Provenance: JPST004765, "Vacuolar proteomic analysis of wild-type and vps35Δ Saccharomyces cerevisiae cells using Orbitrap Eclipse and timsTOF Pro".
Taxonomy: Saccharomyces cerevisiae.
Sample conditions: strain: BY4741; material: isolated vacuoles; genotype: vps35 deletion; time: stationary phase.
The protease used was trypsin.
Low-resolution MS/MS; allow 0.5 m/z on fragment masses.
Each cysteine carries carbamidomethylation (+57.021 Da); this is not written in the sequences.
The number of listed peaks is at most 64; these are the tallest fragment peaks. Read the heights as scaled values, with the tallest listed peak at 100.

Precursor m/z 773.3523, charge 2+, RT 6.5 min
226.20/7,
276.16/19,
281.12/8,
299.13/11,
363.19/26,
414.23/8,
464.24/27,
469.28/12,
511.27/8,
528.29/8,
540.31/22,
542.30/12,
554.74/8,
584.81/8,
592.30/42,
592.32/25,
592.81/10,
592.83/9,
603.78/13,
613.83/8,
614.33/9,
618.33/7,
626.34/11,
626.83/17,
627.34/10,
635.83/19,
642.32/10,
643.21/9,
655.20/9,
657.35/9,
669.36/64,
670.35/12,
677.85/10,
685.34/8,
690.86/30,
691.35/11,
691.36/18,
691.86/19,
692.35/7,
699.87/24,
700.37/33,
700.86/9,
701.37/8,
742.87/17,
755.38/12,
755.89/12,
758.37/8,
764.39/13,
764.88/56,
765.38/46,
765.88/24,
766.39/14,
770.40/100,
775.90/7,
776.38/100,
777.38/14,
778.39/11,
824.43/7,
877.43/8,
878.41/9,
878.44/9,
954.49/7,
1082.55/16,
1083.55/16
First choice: KPENAETPSQTSQE (prob. 99%)
Mods: none; Elemental formula: C62H100N18O28; Calculated mass: 1544.6954 Da; Bonds covered: 9 of 13; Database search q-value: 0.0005; Protein match: Sterol 24-C-methyltransferase ERG6 (ERG6, P25087); Protein's organism: Saccharomyces cerevisiae; Observed mass: 1544.690 Da; Stretches of unproven order: K1-P2, E3-N4, P8-S9, Q13-E14
Peak assignments:
226.20 b2
276.16 y2
363.19 y3
464.24 y4
469.28 b4
540.31 b5
592.30 y5
669.36 b6
670.35 b6 iso1
758.37 y7-H2O
764.39 parent-H2O++
770.40 b7
776.38 y7
777.38 y7 iso1
877.43 y8
954.49 b9
1082.55 b10